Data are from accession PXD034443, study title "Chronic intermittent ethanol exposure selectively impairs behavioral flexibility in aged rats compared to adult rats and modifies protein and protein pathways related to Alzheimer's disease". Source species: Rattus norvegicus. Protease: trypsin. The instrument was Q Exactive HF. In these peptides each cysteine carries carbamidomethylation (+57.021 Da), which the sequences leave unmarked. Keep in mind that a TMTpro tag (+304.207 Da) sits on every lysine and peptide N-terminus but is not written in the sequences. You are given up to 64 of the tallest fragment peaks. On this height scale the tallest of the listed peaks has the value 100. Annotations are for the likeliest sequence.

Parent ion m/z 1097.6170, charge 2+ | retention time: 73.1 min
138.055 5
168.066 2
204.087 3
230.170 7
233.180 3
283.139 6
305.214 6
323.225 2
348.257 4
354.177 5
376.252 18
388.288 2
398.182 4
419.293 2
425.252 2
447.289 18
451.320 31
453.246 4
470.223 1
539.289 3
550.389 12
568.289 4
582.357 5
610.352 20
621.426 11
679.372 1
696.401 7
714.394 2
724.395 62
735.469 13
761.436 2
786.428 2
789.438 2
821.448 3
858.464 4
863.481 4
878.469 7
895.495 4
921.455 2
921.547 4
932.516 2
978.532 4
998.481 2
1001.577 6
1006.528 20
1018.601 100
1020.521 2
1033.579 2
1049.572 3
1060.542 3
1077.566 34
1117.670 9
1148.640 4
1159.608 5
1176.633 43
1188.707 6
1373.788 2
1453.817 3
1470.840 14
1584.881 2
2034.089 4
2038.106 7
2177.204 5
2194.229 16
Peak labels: int PGQ 283.139 | intact tag 305.214 | a1 348.257 | int PGQA 354.177 | b1 376.252 | int PWN 398.182 | a2 419.293 | b2 447.289 | y1 451.320 | int PGQAV 453.246 | y2 550.389 | int PWNAV 568.289 | a3 582.357 | b3 610.352 | y3 621.426 | a4 696.401 | b4 724.395 | y4 735.469 | b5 821.448 | b6 878.469 | y5 921.547 | a7 978.532 | y6-17 1001.577 | b7 1006.528 | y6 1018.601 | a8 1049.572 | b8-17 1060.542 | b8 1077.566 | y7 1117.670 | a9 1148.640 | b9-17 1159.608 | b9 1176.633 | y8 1188.707 | y10 1373.788 | y11-17 1453.817 | y11 1470.840 | y12 1584.881 | precursor 2194.229
Candidate: AAYNPGQAVPWNAVK
Chance of being right: 0.99
Precursor error: +0.1 ppm | Cleavages seen: 14 of 14 | Organism: Rattus norvegicus | Order not fixed by the main ion series: none